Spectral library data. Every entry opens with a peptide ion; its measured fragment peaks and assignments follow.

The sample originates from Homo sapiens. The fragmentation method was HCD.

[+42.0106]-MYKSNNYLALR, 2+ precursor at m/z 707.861
110.0714 <29>
120.0810 <51>
129.1023 <522>
130.0863 <21>
136.0756 <425> = immonium Y
141.1020 <13>
146.0633 <32> = a1
147.1126 <34>
158.0923 <27> = y1-NH3
169.0969 <20>
171.1128 <20>
173.1283 <90>
174.0661 <28>
175.1187 <156> = y1
186.0876 <10>
187.1444 <11>
197.1286 <24>
201.1232 <45>
215.1394 <30>
216.0979 <11>
228.1349 <11>
247.1437 <34>
255.1112 <11>
271.1768 <21> = y2-NH3
275.1394 <25>
288.2030 <47> = y2
292.1650 <255> = int YK
325.1882 <17>
337.1219 <30> = b2
359.2394 <100> = y3
411.1660 <23>
430.2450 <21>
472.3231 <79> = y4
479.1906 <11> = int SNNY
531.2957 <35> = y9-NH3++
534.2379 <32> = b4-H2O
539.8036 <222> = y9++
552.2494 <28> = b4
596.3120 <11>
612.3260 <27> = y10-H2O++
612.8210 <27> = y10-NH3++
621.3358 <214> = y10++
635.3878 <76> = y5
698.8599 <60> = precursor-H2O++
699.3520 <82> = precursor-NH3++
749.4324 <88> = y6
755.4742 <26>
763.3708 <25>
773.3828 <12>
846.4377 <22>
859.4672 <11>
863.4727 <206> = y7
886.4451 <29>
887.4669 <11>
921.4357 <11>
932.4973 <48> = y8-H2O
933.4808 <72> = y8-NH3
950.5040 <999> = y8
969.9704 <36>
970.4764 <72>
1061.5740 <42> = y9-NH3
1078.5988 <186> = y9
1224.6387 <11> = y10-NH3
1241.6650 <70> = y10
Match confidence: 99%

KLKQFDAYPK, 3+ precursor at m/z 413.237
86.0973 <305> = immonium L/I
89.0605 <35>
101.0716 <57> = immonium Q
101.1079 <45> = a1
102.0558 <27>
110.0719 <123>
115.0871 <33>
116.0712 <85>
120.0813 <324> = immonium F
129.1026 <999> = y1-H2O
130.0868 <171> = y1-NH3
133.0863 <31>
136.0760 <394> = immonium Y
143.1181 <31>
147.1130 <255> = y1
159.0920 <31>
160.0970 <33>
173.1291 <38>
175.1196 <45>
185.1651 <31>
187.1445 <31>
197.1655 <69>
223.1553 <27>
225.1596 <33> = b2-NH3
226.1555 <153> = y2-H2O
241.1607 <26> = b4-NH3++
242.1862 <93> = b2
244.1661 <611> = y2
263.1030 <40> = int FD
283.1759 <34>
292.1843 <30>
300.6973 <121>
309.2111 <29>
314.1535 <50>
316.1705 <26>
334.1386 <26> = int FDA
341.7093 <30>
348.6662 <71>
363.7341 <55>
370.2490 <39>
372.2089 <73> = b6-NH3++
380.7222 <30> = b6++
396.2328 <33>
401.8867 <46>
406.9068 <38>
407.2301 <105> = y3
407.5616 <196> = precursor-NH3+++
431.2292 <35>
475.2620 <93>
478.2668 <130> = y4
483.7754 <44>
494.7925 <37>
498.7621 <112> = y8++
512.3183 <27>
546.7877 <26> = y9-NH3++
555.3042 <84> = y9++
585.3745 <26>
593.2919 <117> = y5
611.3527 <30>
740.3625 <91> = y6
814.4515 <35> = b7-NH3
831.4674 <27> = b7
851.3937 <32> = y7-NH3
868.4243 <82> = y7
Match confidence: 99%

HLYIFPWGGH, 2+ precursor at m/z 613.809
101.0710 <64>
110.0712 <999> = immonium H
120.0806 <253> = immonium F
129.0656 <26>
129.1019 <44>
130.0648 <44>
133.1266 <52>
136.0755 <186> = immonium Y
138.0658 <72> = y1-H2O
143.1179 <47>
156.0762 <405> = y1
157.1332 <56>
159.0917 <64> = immonium W
169.0600 <67>
171.1124 <28>
173.1282 <122>
178.1335 <96>
185.1276 <47>
186.0868 <152>
187.1435 <161>
201.1228 <99>
212.1022 <77>
213.0983 <152> = y2
215.1379 <68>
223.1546 <699> = a2
243.1085 <43>
249.1591 <52> = int LY-CO
251.1494 <712> = b2
269.1245 <30>
270.1186 <262> = y3
277.1546 <25> = int LY
287.1337 <59>
341.1488 <26>
378.1755 <24>
396.2008 <221> = b3-H2O
398.1812 <51> = int PWGG
414.2120 <161> = b3
435.2695 <28>
456.1954 <82> = y4
466.2618 <47>
522.3015 <28>
527.2980 <103> = b4
535.2415 <71>
553.2507 <635> = y5
605.3007 <45> = precursor-NH3++
636.3440 <101>
674.3647 <132> = b5
689.8324 <64>
698.4481 <24>
700.3160 <259> = y6
729.4376 <82>
801.9295 <43>
813.3951 <70> = y7
822.4165 <211>
823.4326 <93>
825.5182 <24>
828.5073 <108>
926.5536 <47>
941.5827 <50>
976.4638 <253> = y8
985.4854 <43>
1002.5189 <56>
1042.4867 <55>
1089.5541 <86> = y9
Match confidence: 99%

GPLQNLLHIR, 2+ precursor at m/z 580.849
113.0713 <999>
120.0810 <524>
127.0867 <262> = a2
129.1021 <212>
133.0855 <46>
136.0754 <49>
143.1180 <56>
147.1132 <59>
155.0816 <468> = b2
161.0741 <271>
175.1188 <303> = y1
183.1490 <68>
185.1286 <74>
185.1654 <60>
186.0873 <73>
189.0691 <51>
213.1597 <53>
228.1348 <54>
233.1645 <43>
240.1335 <78>
240.1702 <43> = a3
250.1545 <42> = b3-H2O
268.1654 <49> = b3
275.2074 <132>
285.1913 <73>
288.2023 <173> = y2
305.1606 <158>
333.1559 <162>
375.2000 <98>
396.2230 <47> = b4
404.2291 <150>
408.1415 <72>
408.2326 <47> = y3-NH3
425.2620 <356> = y3
432.2239 <145>
438.7618 <128>
476.2052 <49>
488.3204 <188>
489.3141 <42>
493.2369 <43> = b5-NH3
516.2933 <172>
517.3231 <45>
521.2242 <132>
538.3472 <349> = y4
545.3057 <50>
601.4036 <172>
632.3620 <75>
651.4321 <267> = y5
661.4166 <42>
690.3663 <64>
712.4351 <48>
729.4648 <191>
733.3712 <57>
765.4738 <725> = y6
778.3945 <43>
795.4241 <253>
814.1271 <48>
828.5228 <148>
893.5297 <639> = y7
908.5019 <295>
1006.6027 <255>
1007.5896 <380>
1008.5805 <155>
1120.6566 <290>
Match confidence: 99%